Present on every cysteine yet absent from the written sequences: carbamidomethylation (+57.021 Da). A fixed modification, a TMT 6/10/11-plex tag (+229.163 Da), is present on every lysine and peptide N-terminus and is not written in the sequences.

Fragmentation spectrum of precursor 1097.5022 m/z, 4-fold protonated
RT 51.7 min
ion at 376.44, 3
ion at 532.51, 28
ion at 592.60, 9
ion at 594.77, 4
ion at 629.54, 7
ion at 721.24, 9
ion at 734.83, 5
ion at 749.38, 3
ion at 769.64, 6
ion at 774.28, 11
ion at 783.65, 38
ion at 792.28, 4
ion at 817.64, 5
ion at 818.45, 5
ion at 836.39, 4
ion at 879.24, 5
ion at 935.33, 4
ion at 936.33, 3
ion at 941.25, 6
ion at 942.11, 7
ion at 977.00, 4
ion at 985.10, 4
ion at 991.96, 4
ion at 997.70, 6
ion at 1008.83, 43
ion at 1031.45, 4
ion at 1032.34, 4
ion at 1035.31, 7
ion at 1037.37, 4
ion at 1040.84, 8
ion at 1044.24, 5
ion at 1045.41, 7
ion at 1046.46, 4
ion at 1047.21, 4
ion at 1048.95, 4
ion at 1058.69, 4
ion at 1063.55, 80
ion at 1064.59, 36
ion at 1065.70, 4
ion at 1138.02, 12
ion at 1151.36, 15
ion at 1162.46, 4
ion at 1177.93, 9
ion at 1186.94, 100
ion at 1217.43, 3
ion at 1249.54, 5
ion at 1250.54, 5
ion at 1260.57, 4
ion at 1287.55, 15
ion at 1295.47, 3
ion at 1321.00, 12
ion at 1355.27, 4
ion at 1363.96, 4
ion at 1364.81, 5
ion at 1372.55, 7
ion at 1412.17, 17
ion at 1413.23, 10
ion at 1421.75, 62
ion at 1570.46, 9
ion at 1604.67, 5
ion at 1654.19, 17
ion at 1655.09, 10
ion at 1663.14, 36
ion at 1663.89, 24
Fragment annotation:
376.44  y1 +K
592.60  y3 +SE
721.24  y4 +E
792.28  y5 +A
1063.55  y8 +PSS
532.51  y8 2+
1249.54  y10 +SV
1008.83  y18 2+
1032.34  b8
594.77  b9 2+ +R
783.65  b12 2+ +S[+79.9663]PI
985.10  b16 2+
1151.36  b19 2+ +GCD
1186.94  b20 2+ +A
1321.00  b23 2+ +PGN
1663.14  b30 2+
1287.55  y36-H3PO4 3+
629.54  b10-H3PO4 2+
1177.93  b20-H2O 2+ or b20-NH3 2+
1654.19  b30-NH3 2+ or b30-H2O 2+
1064.59  y8 M+1
1250.54  y10 M+1
Peptide: AETASQSQRS[+79.9663]PISDNSGCDAPGNSNPSLSVPSSAESEK (0.75) or AETASQSQRSPIS[+79.9663]DNSGCDAPGNSNPSLSVPSSAESEK (0.10) or AETASQSQRSPISDNS[+79.9663]GCDAPGNSNPSLSVPSSAESEK (0.05)
From protein: Protein SCAF11 (SCAF11, Q99590) | Position in protein: 329-366

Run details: Source organism: Homo sapiens. Nuclear/cytosolic fractionation; LysC/trypsin digestion, TMT labelling and pooling, Fe-NTA phosphopeptide enrichment, high-pH reversed-phase fractionation (6 fractions); nanoLC on Accucore150 C18, Orbitrap Fusion Lumos, SPS-MS3 TMT. Experimental condition: strain: HEK293T; material: cells; extract: phosphopeptide enrichment (Fe-NTA); fraction: 4. Proteins were proteolysed with trypsin. The peptide ions were fragmented by CID; the mass spectrometer was Orbitrap Fusion Lumos. Fragment tolerance: 0.5 m/z.